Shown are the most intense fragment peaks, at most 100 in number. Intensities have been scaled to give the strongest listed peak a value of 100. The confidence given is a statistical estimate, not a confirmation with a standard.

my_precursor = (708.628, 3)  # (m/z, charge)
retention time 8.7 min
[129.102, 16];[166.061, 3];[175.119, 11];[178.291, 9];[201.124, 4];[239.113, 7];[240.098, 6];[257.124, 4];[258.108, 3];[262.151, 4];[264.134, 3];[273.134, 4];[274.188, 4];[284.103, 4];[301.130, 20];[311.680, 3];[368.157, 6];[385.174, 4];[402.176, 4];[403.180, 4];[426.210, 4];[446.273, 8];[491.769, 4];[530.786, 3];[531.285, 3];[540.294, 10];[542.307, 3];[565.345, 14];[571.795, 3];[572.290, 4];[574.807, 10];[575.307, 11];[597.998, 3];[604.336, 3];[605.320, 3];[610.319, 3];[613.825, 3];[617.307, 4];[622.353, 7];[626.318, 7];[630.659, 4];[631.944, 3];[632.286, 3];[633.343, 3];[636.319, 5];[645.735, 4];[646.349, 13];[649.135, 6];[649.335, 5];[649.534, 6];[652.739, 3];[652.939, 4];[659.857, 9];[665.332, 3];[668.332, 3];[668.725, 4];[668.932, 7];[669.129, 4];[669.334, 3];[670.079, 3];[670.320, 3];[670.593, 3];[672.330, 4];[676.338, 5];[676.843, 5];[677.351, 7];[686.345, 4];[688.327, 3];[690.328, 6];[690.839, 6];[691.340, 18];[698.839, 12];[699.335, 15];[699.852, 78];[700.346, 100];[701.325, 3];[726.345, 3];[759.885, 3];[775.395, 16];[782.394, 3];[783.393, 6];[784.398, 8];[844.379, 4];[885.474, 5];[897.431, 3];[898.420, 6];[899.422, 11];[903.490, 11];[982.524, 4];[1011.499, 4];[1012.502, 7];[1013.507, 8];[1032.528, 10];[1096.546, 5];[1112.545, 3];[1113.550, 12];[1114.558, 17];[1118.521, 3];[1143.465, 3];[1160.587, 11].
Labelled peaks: [(175.119, "y1"), (631.944, "y16+++"), (844.379, "b8")]
ID: DDDRTAGIHGDC[Carbamidomethyl]DDDKYR
P(correct): 60%

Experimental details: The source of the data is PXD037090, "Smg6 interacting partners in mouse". This sample is of Mus musculus origin. Sample conditions: material: chromatoid body from testis; genotype: Smg6 germ-cell conditional knockout (Ngn3-Cre); extract: DDX4 immunoprecipitation (chromatoid body isolation). The proteins had been digested by trypsin. Instrument: LTQ Orbitrap Elite, HCD.